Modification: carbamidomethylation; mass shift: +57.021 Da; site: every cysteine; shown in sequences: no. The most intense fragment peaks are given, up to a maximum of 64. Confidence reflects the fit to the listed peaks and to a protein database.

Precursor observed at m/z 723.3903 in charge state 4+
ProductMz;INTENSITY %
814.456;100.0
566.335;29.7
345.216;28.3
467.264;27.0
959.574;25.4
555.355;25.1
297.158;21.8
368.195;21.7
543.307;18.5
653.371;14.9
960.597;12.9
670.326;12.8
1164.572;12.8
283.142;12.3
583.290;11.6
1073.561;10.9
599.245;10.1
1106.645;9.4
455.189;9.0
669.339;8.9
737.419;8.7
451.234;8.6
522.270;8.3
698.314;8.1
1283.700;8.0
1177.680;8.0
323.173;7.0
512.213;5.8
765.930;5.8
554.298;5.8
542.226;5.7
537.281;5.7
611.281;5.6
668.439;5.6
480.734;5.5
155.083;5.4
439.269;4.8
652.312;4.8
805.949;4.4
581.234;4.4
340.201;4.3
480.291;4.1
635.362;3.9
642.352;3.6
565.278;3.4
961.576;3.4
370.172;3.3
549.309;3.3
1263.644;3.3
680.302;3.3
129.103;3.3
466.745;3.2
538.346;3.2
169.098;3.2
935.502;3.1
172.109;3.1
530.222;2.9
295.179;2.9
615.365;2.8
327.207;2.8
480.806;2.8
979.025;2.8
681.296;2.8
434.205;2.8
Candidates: {"PAQAVVSPGQGDGVPGPAQAFPGHLPLPTK": "99%"}
Modifications: none | Elemental formula: C131H204N36O38 | Theoretical neutral mass: 2889.5137 Da | Species: Homo sapiens | Measured neutral mass: 2889.532 Da | Order not shown by the fragments: P1-A2, P8-Q10, G11-G13, P17-Q19, P22-H24, P26-L27, P28-K30
Assignments: 345.216 y3 | 555.355 y5 | 668.439 y6 | 959.574 y9 | 480.291 y9++ | 1106.645 y10 | 1177.680 y11 | 737.419 y14++ | 765.930 y15++ | 814.456 y16++ | 543.307 y16+++ | 169.098 b2 | 297.158 b3 | 368.195 b4 | 467.264 b5 | 566.335 b6 | 653.371 b7 | 935.502 b10 | 1164.572 b13 | 1263.644 b14 | 129.103 y1-H2O | 327.207 y3-H2O | 805.949 y16-NH3++ | 549.309 b6-NH3 | 635.362 b7-H2O | 340.201 a4 | 439.269 a5 | 155.083 int. PG | 283.142 int. PGQ | 323.173 int. PGPA | 370.172 int. SPGQ | 451.234 int. PGPAQ | 455.189 int. PGQGD | 512.213 int. PGQGDG | 522.270 int. PGPAQA | 615.365 int. PGHLPL

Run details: In terms of species, the sample is from Homo sapiens. Fragmented by HCD.